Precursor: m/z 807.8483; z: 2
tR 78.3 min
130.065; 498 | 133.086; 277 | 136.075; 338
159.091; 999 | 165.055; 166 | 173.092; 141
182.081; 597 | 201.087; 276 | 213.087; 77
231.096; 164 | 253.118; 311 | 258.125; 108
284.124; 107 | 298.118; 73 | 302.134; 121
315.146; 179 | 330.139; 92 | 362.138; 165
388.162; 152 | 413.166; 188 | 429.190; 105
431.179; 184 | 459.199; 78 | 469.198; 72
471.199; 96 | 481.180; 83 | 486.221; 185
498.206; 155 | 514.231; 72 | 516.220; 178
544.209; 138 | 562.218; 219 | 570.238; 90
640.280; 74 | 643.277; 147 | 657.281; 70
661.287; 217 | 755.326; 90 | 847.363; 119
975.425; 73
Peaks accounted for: 182.08 y1, 253.12 y2, 640.28 y5, 201.09 b2, 302.13 b3, 431.18 b4, 562.22 b5, 661.29 b6, 847.36 b7, 975.43 b8, 284.12 b3-H2O, 413.17 b4-H2O, 544.21 b5-H2O, 643.28 b6-H2O, 173.09 a2, 213.09 int. ET-H2O, 231.10 int. ET, 258.13 int. WA, 315.15 int. WQ, 330.14 int. QNS, 362.14 int. TEM, 388.16 int. NSW, 429.19 int. WQN, 459.20 int. NSWA, 516.22 int. WQNS, 136.08 imm. Y, 159.09 imm. W
Candidate: AETEMVWQNSWAY
Certainty: near certain, 99%
PTMs: none; Explained intensity: 74%; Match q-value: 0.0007; Observed mass: 1613.682 Da; Termini: one end was not made by the enzyme; Stretches of unproven order: A1-E2, N9-W11

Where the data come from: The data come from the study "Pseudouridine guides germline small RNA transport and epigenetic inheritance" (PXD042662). Origin (species): Arabidopsis thaliana. The study asks whether pseudouridine marks inherited germline small RNAs in Arabidopsis and mouse. This proteomics part immunoprecipitates GFP-tagged NHP2, a cofactor of the pseudouridine synthase DKC1, from Arabidopsis plants and compares it with control immunoprecipitations from wild-type Col-0 plants to find interacting proteins such as Argonautes. Sample conditions: extract: anti-GFP immunoprecipitation. Cleaved with trypsin. Recorded on Orbitrap Exploris 480.